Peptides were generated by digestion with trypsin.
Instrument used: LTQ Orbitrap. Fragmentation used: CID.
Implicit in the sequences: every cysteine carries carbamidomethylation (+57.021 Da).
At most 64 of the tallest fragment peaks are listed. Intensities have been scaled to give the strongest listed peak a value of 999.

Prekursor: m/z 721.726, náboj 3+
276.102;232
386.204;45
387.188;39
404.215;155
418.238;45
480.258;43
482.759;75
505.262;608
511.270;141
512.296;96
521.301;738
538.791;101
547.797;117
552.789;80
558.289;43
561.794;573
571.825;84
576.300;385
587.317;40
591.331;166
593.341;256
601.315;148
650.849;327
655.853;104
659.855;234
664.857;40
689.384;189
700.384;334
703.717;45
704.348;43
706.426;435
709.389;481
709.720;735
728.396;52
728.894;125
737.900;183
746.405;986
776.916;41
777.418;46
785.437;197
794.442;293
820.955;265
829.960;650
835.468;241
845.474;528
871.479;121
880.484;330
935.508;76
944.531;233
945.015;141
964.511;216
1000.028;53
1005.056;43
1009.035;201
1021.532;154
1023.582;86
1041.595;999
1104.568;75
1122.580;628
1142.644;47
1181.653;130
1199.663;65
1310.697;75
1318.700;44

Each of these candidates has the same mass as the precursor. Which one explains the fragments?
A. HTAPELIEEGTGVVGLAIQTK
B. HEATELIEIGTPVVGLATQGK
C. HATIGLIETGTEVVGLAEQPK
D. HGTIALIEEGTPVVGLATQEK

Answer: D (HGTIALIEEGTPVVGLATQEK). For the b and y ions, the match counts are 1 for A, 1 for B, 8 for C and 31 for D.

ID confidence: 99%
Ion assignments:
y10	1041.595
y7	746.405
y10²⁺	521.301
b17²⁺	829.960
b11	1122.580
y4	505.262
b11²⁺	561.794
y8	845.474
b14²⁺	709.389
b7	706.426
y5	576.300
b14-H2O²⁺	700.384
b18²⁺	880.484
b13-H2O²⁺	650.849
b16²⁺	794.442
b17-H2O²⁺	820.955
b6	593.341
b8	835.468
b13²⁺	659.855
b9	964.511
b20²⁺	1009.035
b16-H2O²⁺	785.437
y6	689.384
b15²⁺	737.900
y12-H2O²⁺	591.331
y3	404.215
b10	1021.532
b12-H2O²⁺	601.315
b10²⁺	511.270
y12-H2O	1181.653
b15-H2O²⁺	728.894
b18-H2O²⁺	871.479
y13-H2O²⁺	655.853
y10-H2O²⁺	512.296
y10-H2O	1023.582
y11²⁺	571.825
b11-H2O²⁺	552.789
b19-H2O²⁺	935.508
b11-H2O	1104.568
y13-H2O	1310.697
b9²⁺	482.759
y12	1199.663
b20-H2O²⁺	1000.028
y7-H2O	728.396
y11	1142.644
y15-H2O²⁺ iso1	777.418
b8²⁺	418.238
y3-H2O	386.204
b13	1318.700
y5-H2O	558.289
b5	480.258
y15-H2O²⁺	776.916
y13²⁺	664.857
y3-NH3	387.188